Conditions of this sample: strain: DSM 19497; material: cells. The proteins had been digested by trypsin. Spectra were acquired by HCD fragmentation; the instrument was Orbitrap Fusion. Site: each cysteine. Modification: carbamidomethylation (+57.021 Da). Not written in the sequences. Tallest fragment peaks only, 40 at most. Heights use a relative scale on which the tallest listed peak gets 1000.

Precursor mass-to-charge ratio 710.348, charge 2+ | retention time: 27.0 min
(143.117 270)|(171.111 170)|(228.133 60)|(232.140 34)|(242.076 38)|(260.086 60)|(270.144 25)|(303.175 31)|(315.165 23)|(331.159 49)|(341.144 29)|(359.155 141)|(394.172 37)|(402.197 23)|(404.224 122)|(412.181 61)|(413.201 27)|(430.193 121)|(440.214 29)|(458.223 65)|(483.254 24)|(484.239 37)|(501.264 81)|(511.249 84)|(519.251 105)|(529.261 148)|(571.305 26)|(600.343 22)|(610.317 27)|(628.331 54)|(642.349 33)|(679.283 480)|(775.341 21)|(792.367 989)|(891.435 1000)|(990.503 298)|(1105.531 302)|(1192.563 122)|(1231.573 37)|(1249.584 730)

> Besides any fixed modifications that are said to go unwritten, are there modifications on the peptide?
No modification to report.

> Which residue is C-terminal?
Arginine, R.

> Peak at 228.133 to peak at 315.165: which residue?
A residue mass of 87.032, that of serine (S), matches the observed gap of 87.032.

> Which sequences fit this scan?
AVGSDVVLCDTAGR (prob. 0.99)

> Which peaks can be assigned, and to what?
* 143.117 = a2
* 171.111 = b2
* 228.133 = b3
* 232.140 = y2
* 242.076 = int. GSD-H2O
* 260.086 = int. GSD
* 303.175 = y3
* 315.165 = b4
* 359.155 = int. VGSD
* 402.197 = a5
* 404.224 = y4
* 412.181 = b5-H2O
* 430.193 = b5
* 501.264 = a6
* 511.249 = b6-H2O
* 519.251 = y5
* 529.261 = b6
* 610.317 = b7-H2O
* 628.331 = b7
* 679.283 = y6
* 775.341 = y7-NH3
* 792.367 = y7
* 891.435 = y8
* 990.503 = y9
* 1105.531 = y10
* 1192.563 = y11
* 1231.573 = y12-H2O
* 1249.584 = y12